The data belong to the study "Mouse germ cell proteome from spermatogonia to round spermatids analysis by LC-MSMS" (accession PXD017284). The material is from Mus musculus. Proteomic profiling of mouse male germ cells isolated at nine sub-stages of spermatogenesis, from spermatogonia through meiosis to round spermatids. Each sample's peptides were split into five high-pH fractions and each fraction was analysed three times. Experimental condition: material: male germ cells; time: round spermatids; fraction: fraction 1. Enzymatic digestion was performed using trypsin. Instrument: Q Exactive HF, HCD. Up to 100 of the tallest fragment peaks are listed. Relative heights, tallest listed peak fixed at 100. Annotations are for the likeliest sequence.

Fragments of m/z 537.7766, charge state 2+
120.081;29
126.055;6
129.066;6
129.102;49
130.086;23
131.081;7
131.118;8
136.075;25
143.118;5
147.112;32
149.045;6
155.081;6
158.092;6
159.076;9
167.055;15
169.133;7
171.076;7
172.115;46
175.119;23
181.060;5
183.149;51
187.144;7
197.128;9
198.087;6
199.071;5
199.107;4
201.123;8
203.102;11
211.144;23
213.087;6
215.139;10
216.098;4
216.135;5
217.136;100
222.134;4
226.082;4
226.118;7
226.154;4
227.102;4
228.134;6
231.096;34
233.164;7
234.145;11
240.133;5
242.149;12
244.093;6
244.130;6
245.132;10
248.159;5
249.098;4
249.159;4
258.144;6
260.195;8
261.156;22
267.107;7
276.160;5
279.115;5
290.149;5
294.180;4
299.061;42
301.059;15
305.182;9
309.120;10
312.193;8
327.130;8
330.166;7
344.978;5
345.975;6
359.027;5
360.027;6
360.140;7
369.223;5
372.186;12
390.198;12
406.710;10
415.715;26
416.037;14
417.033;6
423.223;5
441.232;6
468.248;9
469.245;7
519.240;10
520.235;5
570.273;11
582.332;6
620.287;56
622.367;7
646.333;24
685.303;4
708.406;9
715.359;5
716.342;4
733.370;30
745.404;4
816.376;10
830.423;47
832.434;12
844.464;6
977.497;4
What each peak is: y1-H2O (129.10), y1-NH3 (130.09), y1 (147.11), a2 (217.14), y2-NH3 (244.13), b2 (245.13), y2 (261.16), internal PLT-H2O (294.18), internal PLT (312.19), internal TEE (360.14), y3-H2O (372.19), y3 (390.20), y7-H2O++ (406.71), y7++ (415.72), internal PLTE (441.23), y4 (519.24), internal PLTEE (570.27), y5 (620.29), y6-H2O (715.36), y6-NH3 (716.34), y6 (733.37), y7 (830.42)
Top hit: MLPLTEENK
Posterior probability: 0.99
Monoisotopic mass: 1073.5427 Da; Error: -3.8 ppm; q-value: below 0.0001; Protein's organism: Mus musculus; Order not fixed by the main ion series: M1-L2